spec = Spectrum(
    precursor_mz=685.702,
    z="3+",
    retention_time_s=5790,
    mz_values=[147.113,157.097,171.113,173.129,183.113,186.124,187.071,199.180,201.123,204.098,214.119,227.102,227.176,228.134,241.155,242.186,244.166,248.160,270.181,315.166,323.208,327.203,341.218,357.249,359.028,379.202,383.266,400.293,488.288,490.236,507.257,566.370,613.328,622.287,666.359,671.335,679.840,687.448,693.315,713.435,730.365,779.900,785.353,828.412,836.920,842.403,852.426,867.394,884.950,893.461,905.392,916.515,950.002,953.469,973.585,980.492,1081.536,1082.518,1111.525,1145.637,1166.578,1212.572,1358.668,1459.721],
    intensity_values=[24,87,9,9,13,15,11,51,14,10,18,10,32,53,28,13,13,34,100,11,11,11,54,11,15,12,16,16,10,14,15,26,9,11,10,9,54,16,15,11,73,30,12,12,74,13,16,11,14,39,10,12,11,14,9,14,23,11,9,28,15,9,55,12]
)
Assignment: [Carbamyl]-LLLNVTPTVRPDADQMTK (prob. 85%)
Modifications: carbamylation on the N-terminus; Formula: C88H151N25O29S; Calculated mass: 2054.0830 Da; Intensity explained: 70%; Precursor neutral mass: 2054.084 Da; Order not shown by the fragments: P7-A13
Interpreted peaks: 147.113 [y1], 248.160 [y2], 379.202 [y3], 507.257 [y4], 622.287 [y5], 1358.668 [y12], 679.840 [y12²⁺], 1459.721 [y13], 730.365 [y13²⁺], 779.900 [y14²⁺], 836.920 [y15²⁺], 893.461 [y16²⁺], 950.002 [y17²⁺], 157.097 [b1], 270.181 [b2], 383.266 [b3], 490.236 [y4-NH3], 828.412 [y15-NH3²⁺], 884.950 [y16-NH3²⁺], 242.186 [a2], 173.129 [VT-CO internal], 183.113 [VT-H2O internal], 186.124 [NV-CO internal], 187.071 [DA internal], 199.180 [LL-CO internal], 201.123 [VT internal], 214.119 [NV internal], 227.176 [LL internal], 228.134 [LN internal], 315.166 [NVT internal], 327.203 [LNV internal], 341.218 [LLN internal], 666.359 [PTVRPD internal]

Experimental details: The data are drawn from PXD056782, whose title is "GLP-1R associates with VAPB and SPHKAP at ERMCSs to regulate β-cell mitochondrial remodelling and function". Organism of origin: Rattus norvegicus. The proteins were cleaved with trypsin. Fragmentation was carried out by HCD, with Q Exactive as the instrument.